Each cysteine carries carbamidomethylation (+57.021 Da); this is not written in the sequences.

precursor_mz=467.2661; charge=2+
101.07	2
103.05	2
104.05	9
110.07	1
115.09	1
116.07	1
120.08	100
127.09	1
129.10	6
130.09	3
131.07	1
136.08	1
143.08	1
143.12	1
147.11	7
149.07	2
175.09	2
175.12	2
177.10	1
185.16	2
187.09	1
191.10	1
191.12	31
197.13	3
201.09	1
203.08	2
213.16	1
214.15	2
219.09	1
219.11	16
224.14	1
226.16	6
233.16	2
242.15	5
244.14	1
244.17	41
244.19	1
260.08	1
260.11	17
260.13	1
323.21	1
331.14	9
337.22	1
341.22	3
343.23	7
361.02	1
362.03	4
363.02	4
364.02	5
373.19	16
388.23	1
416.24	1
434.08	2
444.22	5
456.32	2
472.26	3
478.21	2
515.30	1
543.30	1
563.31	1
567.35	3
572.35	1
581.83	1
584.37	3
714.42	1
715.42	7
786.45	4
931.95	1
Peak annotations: {"147.11": "y1", "244.17": "y2", "343.23": "y3", "456.32": "y4", "584.37": "y5", "715.42": "y6", "786.45": "y7", "219.11": "b2", "478.21": "b4", "129.10": "y1-H2O", "130.09": "y1-NH3", "226.16": "y2-H2O", "567.35": "y5-NH3", "191.12": "a2", "175.09": "int. AM-CO", "185.16": "int. IV-CO", "197.13": "int. VP", "203.08": "int. AM", "213.16": "int. IV", "214.15": "int. QI-CO", "242.15": "int. QI", "260.11": "int. MQ", "331.14": "int. AMQ", "341.22": "int. QIV", "373.19": "int. MQI", "472.26": "int. MQIV", "101.07": "immonium Q", "104.05": "immonium M", "120.08": "immonium F"}
Putative peptide: FAMQIVPK (very high, 99%)
Chemical formula: C44H72N10O10S | Calculated mass: 932.5154 Da | Precursor error: +2.4 ppm | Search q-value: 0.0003

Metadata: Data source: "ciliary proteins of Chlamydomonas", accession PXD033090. Sample organism: Chlamydomonas reinhardtii. Experimental condition: strain: 21gr (CC-1690, mt+); genotype: wild type; material: cilia. Proteolysis: trypsin. Note that the data were acquired on Q Exactive HF with HCD fragmentation.